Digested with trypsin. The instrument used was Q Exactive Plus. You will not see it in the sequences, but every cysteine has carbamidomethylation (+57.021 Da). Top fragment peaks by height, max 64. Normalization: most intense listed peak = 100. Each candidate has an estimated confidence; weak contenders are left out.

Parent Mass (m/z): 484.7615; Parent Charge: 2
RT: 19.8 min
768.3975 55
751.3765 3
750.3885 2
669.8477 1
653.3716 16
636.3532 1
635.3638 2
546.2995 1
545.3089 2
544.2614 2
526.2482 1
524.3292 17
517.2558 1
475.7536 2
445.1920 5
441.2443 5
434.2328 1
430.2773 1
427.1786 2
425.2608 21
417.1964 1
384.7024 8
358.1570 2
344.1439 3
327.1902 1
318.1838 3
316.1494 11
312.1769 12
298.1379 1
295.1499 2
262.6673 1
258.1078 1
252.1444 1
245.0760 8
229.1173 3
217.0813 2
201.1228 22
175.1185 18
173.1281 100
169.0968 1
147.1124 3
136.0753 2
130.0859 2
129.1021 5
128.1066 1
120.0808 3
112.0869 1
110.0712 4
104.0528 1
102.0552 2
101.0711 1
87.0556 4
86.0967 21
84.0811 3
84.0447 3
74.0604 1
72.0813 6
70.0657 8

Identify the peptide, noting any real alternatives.
SLDEVIHR
Confidence: confident

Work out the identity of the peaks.
175.1185 y1 +R; 312.1769 y2 +H; 425.2608 y3 +I; 524.3292 y4 +V; 262.6673 y4(2+); 653.3716 y5 +E; 327.1902 y5(2+); 768.3975 y6 +D; 384.7024 y6(2+); 441.2443 y7(2+) +L; 201.1228 b2 +SL; 316.1494 b3 +D; 445.1920 b4 +E; 544.2614 b5 +V; 295.1499 y2-NH3; 635.3638 y5-H2O; 318.1838 y5-H2O(2+); 750.3885 y6-H2O; 751.3765 y6-NH3; 298.1379 b3-H2O; 427.1786 b4-H2O; 526.2482 b5-H2O; 173.1281 a2; 417.1964 a4; 475.7536 precursor-H2O(2+); 217.0813 internal DE-CO; 229.1173 internal LD; 245.0760 internal DE; 344.1439 internal DEV; 358.1570 internal LDE; 72.0813 V immonium; 84.0447 E-H2O immonium; 86.0967 L/I immonium; 102.0552 E immonium; 110.0712 H immonium; 112.0869 R-NH3 immonium

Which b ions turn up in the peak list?
b2, b3, b4 and b5.

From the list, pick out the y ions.
y1, y2, y3, y4, y5, y6 and y7.

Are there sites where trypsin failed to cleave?
Missed cleavages: none.